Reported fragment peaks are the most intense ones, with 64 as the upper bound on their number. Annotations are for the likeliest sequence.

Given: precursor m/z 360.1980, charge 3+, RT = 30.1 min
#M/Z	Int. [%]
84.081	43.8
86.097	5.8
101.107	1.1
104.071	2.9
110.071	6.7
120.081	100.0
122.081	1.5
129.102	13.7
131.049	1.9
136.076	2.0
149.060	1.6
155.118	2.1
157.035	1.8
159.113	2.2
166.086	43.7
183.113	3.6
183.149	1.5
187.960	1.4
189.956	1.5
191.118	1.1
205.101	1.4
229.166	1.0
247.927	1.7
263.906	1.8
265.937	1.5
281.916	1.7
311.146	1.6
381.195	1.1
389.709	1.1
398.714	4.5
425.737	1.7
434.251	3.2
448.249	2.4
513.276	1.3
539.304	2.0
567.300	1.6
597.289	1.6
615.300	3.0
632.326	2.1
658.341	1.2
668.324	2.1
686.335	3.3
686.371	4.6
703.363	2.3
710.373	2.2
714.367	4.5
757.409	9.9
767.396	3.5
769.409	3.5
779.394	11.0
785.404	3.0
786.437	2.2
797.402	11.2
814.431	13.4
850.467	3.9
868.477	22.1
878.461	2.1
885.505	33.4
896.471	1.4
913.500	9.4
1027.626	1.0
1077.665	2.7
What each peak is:
  166.086 y1 +F
  814.431 b7
  913.500 b8 +V
  714.367 y6-H2O
  183.113 b2-NH3
  710.373 b6-NH3
  797.402 b7-NH3
  398.714 b7-H2O^2+
  896.471 b8-NH3
  448.249 b8-H2O^2+
  101.107 a1
  786.437 a7
  885.505 a8
  84.081 immonium K-NH3
  110.071 immonium H
  120.081 immonium F
Peptide: KAFHRSSVF [0.90]
Modified residues: none; Chemical formula: C50H75N15O12; Precursor error: +0.2 ppm; Share of listed intensity explained: 66%; Cleavages seen: 2 of 8; Taxon: Homo sapiens; Observed mass: 1077.572 Da

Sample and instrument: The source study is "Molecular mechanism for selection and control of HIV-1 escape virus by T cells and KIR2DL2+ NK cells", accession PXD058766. The study's record names Homo sapiens and Human immunodeficiency virus 1. The sample: strain: CD4.221-C*12:02; material: B lymphoblastoid cells; treatment: HIV-1 NL4-3 PolV472A infection; genotype: virus Pol V472A mutant; time: 3 days post infection; extract: HLA class I peptides (W6/32 immunoprecipitation); fraction: odd fraction pool. The peptides were measured without protease digestion. Mass spectrometer used: Q Exactive HF.